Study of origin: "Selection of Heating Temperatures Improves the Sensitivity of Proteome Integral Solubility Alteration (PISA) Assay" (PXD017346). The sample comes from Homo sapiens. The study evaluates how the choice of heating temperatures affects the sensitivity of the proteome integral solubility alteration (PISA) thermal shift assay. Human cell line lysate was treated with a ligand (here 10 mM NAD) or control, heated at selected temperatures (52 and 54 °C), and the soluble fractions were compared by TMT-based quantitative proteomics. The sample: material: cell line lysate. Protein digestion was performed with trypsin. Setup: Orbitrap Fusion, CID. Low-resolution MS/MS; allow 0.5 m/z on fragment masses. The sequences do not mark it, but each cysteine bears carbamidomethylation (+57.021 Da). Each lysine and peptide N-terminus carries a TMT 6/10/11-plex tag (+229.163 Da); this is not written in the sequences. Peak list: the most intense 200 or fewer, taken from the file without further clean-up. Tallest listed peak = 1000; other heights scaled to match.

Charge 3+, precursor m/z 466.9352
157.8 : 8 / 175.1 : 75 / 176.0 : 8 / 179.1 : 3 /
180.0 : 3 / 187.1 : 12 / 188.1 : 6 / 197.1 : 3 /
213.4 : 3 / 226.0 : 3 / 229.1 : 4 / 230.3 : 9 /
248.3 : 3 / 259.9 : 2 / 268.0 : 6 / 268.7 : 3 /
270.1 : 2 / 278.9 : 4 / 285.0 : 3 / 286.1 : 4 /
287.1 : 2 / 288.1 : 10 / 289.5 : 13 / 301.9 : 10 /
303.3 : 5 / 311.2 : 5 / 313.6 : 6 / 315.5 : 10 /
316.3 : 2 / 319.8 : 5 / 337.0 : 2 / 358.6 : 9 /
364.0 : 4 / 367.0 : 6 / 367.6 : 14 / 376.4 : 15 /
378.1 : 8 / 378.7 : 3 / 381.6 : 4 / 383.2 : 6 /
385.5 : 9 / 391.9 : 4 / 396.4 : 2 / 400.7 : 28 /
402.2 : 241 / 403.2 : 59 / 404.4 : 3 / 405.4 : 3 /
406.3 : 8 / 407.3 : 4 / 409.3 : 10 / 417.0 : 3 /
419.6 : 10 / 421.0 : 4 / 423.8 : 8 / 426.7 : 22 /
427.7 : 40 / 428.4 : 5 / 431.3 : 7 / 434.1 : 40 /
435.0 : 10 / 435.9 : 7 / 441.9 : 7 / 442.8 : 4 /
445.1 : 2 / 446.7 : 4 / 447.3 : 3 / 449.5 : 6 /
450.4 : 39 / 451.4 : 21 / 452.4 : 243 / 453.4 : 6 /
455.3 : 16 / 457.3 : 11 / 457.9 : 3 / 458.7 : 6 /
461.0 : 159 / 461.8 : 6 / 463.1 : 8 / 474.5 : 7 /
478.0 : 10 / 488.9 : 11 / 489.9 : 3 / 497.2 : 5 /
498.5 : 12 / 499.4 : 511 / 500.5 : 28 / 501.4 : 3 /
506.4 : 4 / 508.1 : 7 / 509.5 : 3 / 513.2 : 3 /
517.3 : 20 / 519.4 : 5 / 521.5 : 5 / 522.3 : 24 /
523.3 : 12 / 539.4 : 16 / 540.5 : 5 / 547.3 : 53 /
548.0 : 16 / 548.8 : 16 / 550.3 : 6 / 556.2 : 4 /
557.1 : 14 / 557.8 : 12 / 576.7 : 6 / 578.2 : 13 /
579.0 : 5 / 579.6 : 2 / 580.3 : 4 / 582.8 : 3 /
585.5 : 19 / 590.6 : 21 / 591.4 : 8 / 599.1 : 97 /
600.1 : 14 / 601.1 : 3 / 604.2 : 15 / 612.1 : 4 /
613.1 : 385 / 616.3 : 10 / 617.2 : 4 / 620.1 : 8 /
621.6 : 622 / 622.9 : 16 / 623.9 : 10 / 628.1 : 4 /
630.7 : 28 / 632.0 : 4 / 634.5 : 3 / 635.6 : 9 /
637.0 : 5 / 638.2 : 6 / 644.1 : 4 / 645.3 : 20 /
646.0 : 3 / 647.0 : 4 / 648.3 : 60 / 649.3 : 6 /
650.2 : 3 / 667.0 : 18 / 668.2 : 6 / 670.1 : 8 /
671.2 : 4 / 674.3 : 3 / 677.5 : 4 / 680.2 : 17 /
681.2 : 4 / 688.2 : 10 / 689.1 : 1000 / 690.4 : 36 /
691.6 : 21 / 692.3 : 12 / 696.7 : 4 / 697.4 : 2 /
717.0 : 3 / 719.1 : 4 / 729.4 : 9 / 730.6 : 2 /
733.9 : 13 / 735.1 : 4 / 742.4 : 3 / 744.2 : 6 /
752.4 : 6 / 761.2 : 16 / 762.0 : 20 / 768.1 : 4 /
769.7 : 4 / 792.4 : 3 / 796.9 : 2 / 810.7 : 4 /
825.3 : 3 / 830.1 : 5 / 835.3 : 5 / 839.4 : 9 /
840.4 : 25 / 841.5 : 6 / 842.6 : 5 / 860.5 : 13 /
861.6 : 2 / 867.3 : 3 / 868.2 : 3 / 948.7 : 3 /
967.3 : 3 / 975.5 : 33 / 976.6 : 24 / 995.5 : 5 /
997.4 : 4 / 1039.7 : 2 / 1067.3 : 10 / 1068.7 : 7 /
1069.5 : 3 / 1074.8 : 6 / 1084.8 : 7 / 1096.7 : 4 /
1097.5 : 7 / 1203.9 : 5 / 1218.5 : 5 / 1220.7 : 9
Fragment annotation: 175.1 -> y1+ +R; 402.2 -> y3+ +VQ; 426.7 -> y7++; 434.1 -> b2+ +GF; 547.3 -> b3+ +I; 648.3 -> b4+ +T; 499.4 -> b7++ +IVD[Cation:Na]; 613.1 -> b9++ +VQ; 461.0 -> precursor-H2O+++; 403.2 -> y3+ 13C; 435.0 -> b2+ 13C; 649.3 -> b4+ 13C
Proposed peptide: GFITIVDVQR + a sodium ion in place of a proton (+21.982 Da) (site open) (prob. 90%)
Species: Homo sapiens